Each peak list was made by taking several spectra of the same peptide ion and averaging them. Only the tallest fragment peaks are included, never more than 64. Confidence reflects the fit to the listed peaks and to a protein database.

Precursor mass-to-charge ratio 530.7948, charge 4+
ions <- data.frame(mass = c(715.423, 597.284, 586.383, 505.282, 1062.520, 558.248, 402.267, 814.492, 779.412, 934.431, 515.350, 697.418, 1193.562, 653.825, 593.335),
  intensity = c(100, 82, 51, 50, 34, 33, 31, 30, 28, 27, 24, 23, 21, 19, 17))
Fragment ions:
y4	402.267
b5	505.282
y5	515.350
int PPYAE	558.248
y6	586.383
b11^2	597.284
b12^2	653.825
y7-H2O	697.418
y7	715.423
y8	814.492
b10	1062.520
b11	1193.562
Proposed sequence: KPAAHPPYAEMIVEAIAALK, probability 90%
PTMs: none; Chemical formula: C98H158N24O26S; Calculated mass: 2119.1500 Da; Explained intensity: 87%; Order taken from the database: K1-H5, P6-E10, A17-K20

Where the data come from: The sample comes from Zea mays. Fragment ions were generated by CID.